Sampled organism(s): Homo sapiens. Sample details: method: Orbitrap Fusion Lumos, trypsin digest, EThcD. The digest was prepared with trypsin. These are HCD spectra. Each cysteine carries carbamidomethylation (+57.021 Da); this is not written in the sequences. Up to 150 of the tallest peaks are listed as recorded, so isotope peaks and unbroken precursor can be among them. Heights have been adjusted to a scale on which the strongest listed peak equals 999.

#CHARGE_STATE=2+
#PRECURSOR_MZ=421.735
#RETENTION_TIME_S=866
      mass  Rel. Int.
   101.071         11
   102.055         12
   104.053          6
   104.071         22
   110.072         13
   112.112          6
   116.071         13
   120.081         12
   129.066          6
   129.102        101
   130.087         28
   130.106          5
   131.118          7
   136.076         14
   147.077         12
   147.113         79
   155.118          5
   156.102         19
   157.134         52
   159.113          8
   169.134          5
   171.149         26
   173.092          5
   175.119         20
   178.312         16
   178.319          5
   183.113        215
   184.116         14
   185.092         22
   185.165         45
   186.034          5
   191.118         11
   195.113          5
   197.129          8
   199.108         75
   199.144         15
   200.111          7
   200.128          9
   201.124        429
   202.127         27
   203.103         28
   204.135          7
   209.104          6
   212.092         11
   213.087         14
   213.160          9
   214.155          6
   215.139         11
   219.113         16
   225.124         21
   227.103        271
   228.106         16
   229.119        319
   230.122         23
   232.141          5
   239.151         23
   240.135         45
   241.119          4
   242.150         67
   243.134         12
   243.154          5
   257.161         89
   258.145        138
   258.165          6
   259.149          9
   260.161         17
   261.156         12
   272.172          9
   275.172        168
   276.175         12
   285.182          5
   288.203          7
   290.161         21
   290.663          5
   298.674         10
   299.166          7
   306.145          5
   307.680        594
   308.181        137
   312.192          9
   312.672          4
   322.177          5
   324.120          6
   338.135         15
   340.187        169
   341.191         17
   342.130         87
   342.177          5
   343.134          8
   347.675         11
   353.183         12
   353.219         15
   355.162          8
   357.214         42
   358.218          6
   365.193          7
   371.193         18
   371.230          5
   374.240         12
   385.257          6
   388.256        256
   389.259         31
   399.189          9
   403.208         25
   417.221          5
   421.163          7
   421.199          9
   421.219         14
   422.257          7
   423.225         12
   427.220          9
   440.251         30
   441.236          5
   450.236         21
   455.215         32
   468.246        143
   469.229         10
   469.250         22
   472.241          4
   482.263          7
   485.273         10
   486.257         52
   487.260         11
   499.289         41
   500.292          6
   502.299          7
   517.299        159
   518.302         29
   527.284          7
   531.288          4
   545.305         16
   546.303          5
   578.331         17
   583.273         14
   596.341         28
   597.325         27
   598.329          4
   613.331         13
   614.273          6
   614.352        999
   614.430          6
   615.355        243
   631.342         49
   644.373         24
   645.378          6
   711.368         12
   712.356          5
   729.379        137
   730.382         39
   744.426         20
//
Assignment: LDPEIQK, probability 50% / IDPEIQK, probability 50%
Neutral mass: 841.455 Da
Interpreted peaks under the best match: y1 at 147.11, y2 at 275.17, y3 at 388.26, y4 at 517.30, y5 at 614.35, y5^2 at 307.68, y6 at 729.38, y6^2 at 365.19, b2 at 229.12, b4 at 455.22, y1-H2O at 129.10, y1-NH3 at 130.09, y2-H2O at 257.16, y2-NH3 at 258.15, y3-NH3 at 371.23, y4-H2O at 499.29, y5-H2O at 596.34, y5-NH3 at 597.33, y5-H2O^2 at 298.67, y5-NH3^2 at 299.17, y6-H2O at 711.37, y6-NH3 at 712.36, a2 at 201.12, a4 at 427.22, int(DP-CO) at 185.09, int(PE-CO) at 199.11, int(DP) at 213.09, int(IQ-CO) at 214.16, int(EI-CO) at 215.14, int(EI-H2O) at 225.12, int(PE) at 227.10, int(IQ) at 242.15, int(EI) at 243.13, int(PEI-H2O) at 322.18, int(DPE-H2O) at 324.12, int(PEI) at 340.19, int(DPE) at 342.13, int(EIQ-H2O) at 353.18, int(EIQ) at 371.19, int(PEIQ) at 468.25, Q immonium at 101.07, E immonium at 102.06, y1-H2O M+1 at 130.11, int(PE-CO) M+1 at 200.11, a2 M+1 at 202.13, int(PE) M+1 at 228.11, b2 M+1 at 230.12, int(IQ) M+1 at 243.15, y2-H2O M+1 at 258.17, y2-NH3 M+1 at 259.15, y2 M+1 at 276.18, y5^2 M+1 at 308.18, int(PEI) M+1 at 341.19, int(DPE) M+1 at 343.13, y3 M+1 at 389.26, int(PEIQ) M+1 at 469.25, y4-H2O M+1 at 500.29, y4 M+1 at 518.30, y5-NH3 M+1 at 598.33, y5 M+1 at 615.36, y6 M+1 at 730.38